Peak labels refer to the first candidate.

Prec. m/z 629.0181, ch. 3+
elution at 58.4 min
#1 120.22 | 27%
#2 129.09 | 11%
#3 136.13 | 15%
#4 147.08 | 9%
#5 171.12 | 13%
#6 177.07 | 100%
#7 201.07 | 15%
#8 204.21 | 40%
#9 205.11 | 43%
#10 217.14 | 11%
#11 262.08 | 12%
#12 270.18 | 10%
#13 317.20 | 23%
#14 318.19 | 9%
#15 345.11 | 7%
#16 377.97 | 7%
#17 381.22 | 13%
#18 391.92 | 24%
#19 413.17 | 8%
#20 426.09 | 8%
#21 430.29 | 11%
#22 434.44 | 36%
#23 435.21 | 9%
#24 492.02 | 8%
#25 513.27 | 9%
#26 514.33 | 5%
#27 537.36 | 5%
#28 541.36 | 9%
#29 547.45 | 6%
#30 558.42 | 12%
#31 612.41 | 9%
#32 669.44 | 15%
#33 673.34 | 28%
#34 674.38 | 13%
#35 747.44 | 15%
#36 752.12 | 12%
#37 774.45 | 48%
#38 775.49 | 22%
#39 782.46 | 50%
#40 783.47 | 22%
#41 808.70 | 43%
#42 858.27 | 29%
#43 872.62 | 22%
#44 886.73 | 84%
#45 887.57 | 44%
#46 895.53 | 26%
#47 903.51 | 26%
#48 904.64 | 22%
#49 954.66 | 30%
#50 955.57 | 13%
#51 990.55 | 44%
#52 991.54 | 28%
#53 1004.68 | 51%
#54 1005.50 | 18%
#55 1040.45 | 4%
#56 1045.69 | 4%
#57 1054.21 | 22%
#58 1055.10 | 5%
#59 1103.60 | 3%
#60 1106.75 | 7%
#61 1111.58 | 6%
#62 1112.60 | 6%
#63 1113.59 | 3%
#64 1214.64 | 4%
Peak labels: 886.73 -> y16^2; 782.46 -> b7; 774.45 -> y7; 990.55 -> y9; 808.70 -> y14^2; 204.21 -> y2; 858.27 -> y15^2; 991.54 -> y9 M+1; 673.34 -> y6; 903.51 -> y8; 895.53 -> b8; 391.92 -> b7^2; 317.20 -> y3; 783.47 -> b7 M+1; 775.49 -> y7 M+1; 674.38 -> y6 M+1; 171.12 -> b2; 752.12 -> y13^2; 558.42 -> y5; 129.09 -> y1-H2O; 430.29 -> y4; 270.18 -> b3; 541.36 -> y5-NH3; 147.08 -> y1; 492.02 -> b9^2; 1111.58 -> b10; 547.45 -> b10-H2O^2; 1103.60 -> y10
Peptide matches:
1. LGVLRQDLSETDQLLGK | confident, 99%
Modifications: none
Molecular formula: C81H141N23O28
Share of listed intensity explained: 51%
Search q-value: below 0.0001
Protein: [F-actin]-monooxygenase MICAL1 (Mical1, Q8VDP3)
Species: Mus musculus

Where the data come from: Organism: Mus musculus. Recorded for this sample: strain: C57BL/6; material: jejunum enterocytes. Cleavage enzyme: trypsin. Ions fragmented via HCD. Low-resolution MS/MS; allow 0.5 m/z on fragment masses.